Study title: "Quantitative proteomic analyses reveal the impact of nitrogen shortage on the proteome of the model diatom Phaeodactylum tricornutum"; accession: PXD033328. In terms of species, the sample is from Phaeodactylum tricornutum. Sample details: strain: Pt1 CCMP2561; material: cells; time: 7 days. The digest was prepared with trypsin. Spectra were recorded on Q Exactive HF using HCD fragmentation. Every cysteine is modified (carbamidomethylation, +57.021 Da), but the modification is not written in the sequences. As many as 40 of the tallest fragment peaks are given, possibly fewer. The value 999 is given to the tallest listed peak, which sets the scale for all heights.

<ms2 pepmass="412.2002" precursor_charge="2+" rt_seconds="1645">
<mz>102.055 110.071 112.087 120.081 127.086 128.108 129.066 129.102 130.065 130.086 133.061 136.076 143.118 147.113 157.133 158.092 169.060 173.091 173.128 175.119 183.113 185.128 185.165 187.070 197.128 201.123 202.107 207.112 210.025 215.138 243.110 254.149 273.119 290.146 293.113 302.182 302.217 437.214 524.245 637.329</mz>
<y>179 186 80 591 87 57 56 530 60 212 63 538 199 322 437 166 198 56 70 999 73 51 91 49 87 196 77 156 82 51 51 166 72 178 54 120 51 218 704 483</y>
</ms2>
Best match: EGISFDR
Assignment confidence: firm, 98%
Modifications: none
Chemical formula: C35H54N10O13
Explained intensity: 53%
Backbone bonds with an ion: 5 of 6
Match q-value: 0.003
From protein: Hypoxanthine phosphoribosyltransferase (PTTT1_LOCUS11961, A0A8J9S588)
Stretches of unproven order: E1-G2
Peak labels: 102.055 -> a1+, 112.087 -> R-NH3 immonium, 120.081 -> F immonium, 158.092 -> y1-NH3+, 169.060 -> b2-H2O+, 173.128 -> int IS-CO, 175.119 -> y1+, 183.113 -> int IS-H2O, 187.070 -> b2+, 201.123 -> int IS, 273.119 -> y2-NH3+, 290.146 -> y2+, 437.214 -> y3+, 524.245 -> y4+, 637.329 -> y5+